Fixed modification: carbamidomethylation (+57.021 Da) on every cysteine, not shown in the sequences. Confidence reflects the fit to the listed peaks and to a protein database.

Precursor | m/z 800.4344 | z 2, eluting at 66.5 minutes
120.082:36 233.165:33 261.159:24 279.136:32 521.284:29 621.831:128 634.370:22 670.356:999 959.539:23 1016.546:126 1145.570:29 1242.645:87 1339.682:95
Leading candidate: FLPPEGPVEIAFAGR
Probability: 0.90
Other contenders: none found
Modifications: none
Monoisotopic mass: 1598.8457 Da
Error: +5.4 ppm
Bond coverage: 6 of 14
From protein: Probable GTP-binding protein EngB (engB, Q576T9)
Position in protein: 51-65
Taxon: Brucella abortus
Observed mass: 1598.854 Da
Order not fixed by the main ion series: F1-L2, P4-E5, P7-E9, A11-R15
Peak labels: 120.082: immonium F, 233.165: a(2), 261.159: b(2), 521.284: y(5), 621.831: y(12)(2+), 634.370: y(6), 670.356: y(13)(2+), 959.539: y(9), 1016.546: y(10), 1242.645: y(12), 1339.682: y(13)

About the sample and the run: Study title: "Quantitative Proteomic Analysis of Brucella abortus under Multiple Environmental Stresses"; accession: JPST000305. The sample derives from Brucella abortus. The sample: strain: 104-M; material: cells. The digest was prepared with trypsin. The mass spectrometer was Q Exactive.